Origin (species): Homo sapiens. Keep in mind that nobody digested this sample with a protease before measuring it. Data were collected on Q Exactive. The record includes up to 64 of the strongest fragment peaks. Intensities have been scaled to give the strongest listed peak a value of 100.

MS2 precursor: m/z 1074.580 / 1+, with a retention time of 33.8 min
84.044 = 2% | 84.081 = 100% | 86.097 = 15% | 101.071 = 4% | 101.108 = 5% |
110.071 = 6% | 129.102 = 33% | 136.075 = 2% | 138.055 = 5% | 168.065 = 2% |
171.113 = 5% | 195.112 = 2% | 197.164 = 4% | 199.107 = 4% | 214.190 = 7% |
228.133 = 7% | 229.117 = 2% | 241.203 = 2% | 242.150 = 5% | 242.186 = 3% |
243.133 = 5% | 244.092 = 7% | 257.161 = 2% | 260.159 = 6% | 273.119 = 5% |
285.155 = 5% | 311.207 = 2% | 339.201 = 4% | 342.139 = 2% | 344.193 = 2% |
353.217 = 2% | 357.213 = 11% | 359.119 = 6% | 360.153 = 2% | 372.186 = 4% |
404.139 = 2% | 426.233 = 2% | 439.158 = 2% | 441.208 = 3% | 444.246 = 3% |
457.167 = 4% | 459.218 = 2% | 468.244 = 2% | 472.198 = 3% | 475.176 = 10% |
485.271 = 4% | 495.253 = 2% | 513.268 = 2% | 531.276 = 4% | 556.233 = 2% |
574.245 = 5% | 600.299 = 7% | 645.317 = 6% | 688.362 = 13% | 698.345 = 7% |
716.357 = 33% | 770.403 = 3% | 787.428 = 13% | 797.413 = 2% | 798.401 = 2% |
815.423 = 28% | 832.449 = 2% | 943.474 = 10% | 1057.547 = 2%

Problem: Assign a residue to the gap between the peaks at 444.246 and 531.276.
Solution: The spacing of 87.030 matches serine (S), whose residue mass is 87.032.

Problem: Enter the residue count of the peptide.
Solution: Residue count: 11.

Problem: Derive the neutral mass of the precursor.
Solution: The expression (m/z − 1.00728) × 1 evaluates to 1073.573 Da.

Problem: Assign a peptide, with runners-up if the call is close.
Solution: KLDSSGGAVQL (prob. 0.99)

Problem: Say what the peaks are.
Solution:
Imm-Q-NH3	84.04
Imm-K-NH3	84.08
Imm-L/I	86.10
Imm-Q	101.07
a1	101.11
a2	214.19
internal GAV	228.13
y2-H2O	242.15
b2	242.19
y2	260.16
internal SGGA	273.12
internal GGAV	285.16
b3	357.21
b4	444.25
b5-H2O	513.27
b5	531.28
b7	645.32
a8	688.36
b8-H2O	698.35
b8	716.36
a9	787.43
b9-H2O	797.41
b9-NH3	798.40
b9	815.42
b10	943.47
prec-NH3	1057.55

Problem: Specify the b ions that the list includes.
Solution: b2, b3, b4, b5, b7, b8, b9 and b10.

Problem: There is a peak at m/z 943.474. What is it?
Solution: The ion observed at m/z 943.474 is b10. It represents the first 10 residues (KLDSSGGAVQ), charge 1+.

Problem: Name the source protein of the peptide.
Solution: SH3 domain-binding protein 4 (SH3BP4, Q9P0V3), residues 322 to 332.